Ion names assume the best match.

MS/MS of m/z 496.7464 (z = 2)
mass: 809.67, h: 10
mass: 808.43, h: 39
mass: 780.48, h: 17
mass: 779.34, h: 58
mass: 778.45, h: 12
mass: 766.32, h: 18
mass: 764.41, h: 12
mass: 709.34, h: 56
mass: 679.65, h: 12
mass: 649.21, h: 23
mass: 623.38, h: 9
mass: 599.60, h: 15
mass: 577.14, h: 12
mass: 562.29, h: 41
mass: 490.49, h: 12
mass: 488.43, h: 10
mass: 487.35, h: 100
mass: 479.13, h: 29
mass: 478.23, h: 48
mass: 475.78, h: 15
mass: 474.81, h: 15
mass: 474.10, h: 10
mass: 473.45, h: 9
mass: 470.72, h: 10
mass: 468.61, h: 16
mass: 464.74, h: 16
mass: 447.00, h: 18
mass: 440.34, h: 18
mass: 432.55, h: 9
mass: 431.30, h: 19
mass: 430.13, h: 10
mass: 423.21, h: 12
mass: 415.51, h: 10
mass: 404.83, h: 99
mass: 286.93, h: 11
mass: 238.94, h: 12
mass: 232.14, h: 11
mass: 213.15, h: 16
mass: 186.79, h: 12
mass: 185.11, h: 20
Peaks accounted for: 232.14 [y2 +GR], 562.29 [y5 +DSQ], 709.34 [y6 +M(ox)], 808.43 [y7 +V], 404.83 [y7(2+)], 440.34 [y8(2+) +A], 185.11 [b2 +LA], 431.30 [b4 +VM(ox)], 487.35 [parent-18(2+)]
What it could be:
1. LAVM(ox)DSQGR (confident)
Modifications: oxidation on M4 | Formula: C39H69N13O15S | Calculated mass: 991.4757 Da | Precursor mass error: +2.6 ppm | Bond coverage: 5 of 8 | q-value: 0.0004 | Taxon: Homo sapiens | Measured neutral mass: 991.478 Da | Residues whose order the peaks leave open: D5-Q7, G8-R9

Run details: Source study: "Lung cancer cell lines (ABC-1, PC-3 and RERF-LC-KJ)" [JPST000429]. The sample was obtained from Homo sapiens. The sample: strain: RERF-LC-KJ; material: cells; health: lung adenocarcinoma. Proteolysis was carried out with trypsin. Fragmentation: CID; instrument: LTQ Orbitrap. Low-resolution MS/MS; allow 0.5 m/z on fragment masses.